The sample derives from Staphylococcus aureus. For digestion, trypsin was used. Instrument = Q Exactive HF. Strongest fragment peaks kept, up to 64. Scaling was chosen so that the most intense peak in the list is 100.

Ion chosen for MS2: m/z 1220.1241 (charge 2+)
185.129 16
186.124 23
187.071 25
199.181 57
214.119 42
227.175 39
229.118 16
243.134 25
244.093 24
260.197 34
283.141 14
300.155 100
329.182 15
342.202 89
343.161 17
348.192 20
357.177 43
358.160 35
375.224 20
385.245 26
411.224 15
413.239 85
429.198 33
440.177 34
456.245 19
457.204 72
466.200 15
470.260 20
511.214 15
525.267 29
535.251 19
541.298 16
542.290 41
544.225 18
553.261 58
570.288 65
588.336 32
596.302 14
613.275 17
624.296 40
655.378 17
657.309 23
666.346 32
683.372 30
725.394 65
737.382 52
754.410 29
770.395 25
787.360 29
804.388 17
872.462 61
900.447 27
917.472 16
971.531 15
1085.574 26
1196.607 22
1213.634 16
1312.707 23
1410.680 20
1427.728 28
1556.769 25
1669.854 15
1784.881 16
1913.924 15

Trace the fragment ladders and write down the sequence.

From precursor m/z 1220.1241 and charge 2+, the neutral mass comes to 2438.234 Da.

y ions read from the C-terminal end; the starting point is water plus a proton (19.018):
y2 260.197: +241.179 = a gap (could be K + L/I, in either order)
y3 375.224: +115.027 = D
y5 588.336: +213.112 = a gap (could be G + R, or N + V, in either order)
y6 725.394: +137.058 = H
y7 872.462: +147.068 = F
y8 971.531: +99.069 = V
y9 1085.574: +114.043 = N
y10 1213.634: +128.060 = Q
y11 1312.707: +99.073 = V
y12 1427.728: +115.021 = D
y13 1556.769: +129.041 = E
y14 1669.854: +113.085 = L/I
y15 1784.881: +115.027 = D
y16 1913.924: +129.043 = E
From: last y ion; to: whole peptide (MH+); difference: 525.32 = a gap, left open

b series (read from the N-terminus; start 1.007, a proton):
b2 227.175: +226.168 = perhaps L/I + L/I
b3 342.202: +115.027 = D
b4 413.239: +71.037 = A
b 770.395: +357.156 = a gap, left open

The complement of y 1913.924 lies 113.09 from b 413.239: L/I

These singly charged ions give only part of the sequence: <gap 226.168>DALEDLEDVQNVFH<gap 213.112>D<gap 241.179>. I and L are not distinguished.

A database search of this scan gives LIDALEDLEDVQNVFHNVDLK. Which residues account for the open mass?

226.168 Da is LI, whose residues add up to 226.168.
213.112 Da is NV, whose residues add up to 213.111.
241.179 Da is LK, whose residues add up to 241.179.
Calculated mass 2438.233 Da; observed 2438.234 Da.

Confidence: very high, 99%
Assignments: 199.181 is a(2)+, 227.175 is b(2)+, 260.197 is y(2)+, 300.155 is internal-IDA, 342.202 is b(3)+, 343.161 is internal-DVQ, 358.160 is internal-LED, 375.224 is y(3)+, 385.245 is a(4)+, 413.239 is b(4)+, 429.198 is internal-DALE, 457.204 is internal-DVQN, 588.336 is y(5)+, 725.394 is y(6)+, 770.395 is b(7)+, 872.462 is y(7)+, 971.531 is y(8)+, 1085.574 is y(9)+, 1196.607 is y(10)-NH3+, 1213.634 is y(10)+, 1312.707 is y(11)+, 1427.728 is y(12)+, 1556.769 is y(13)+, 1669.854 is y(14)+, 1784.881 is y(15)+, 1913.924 is y(16)+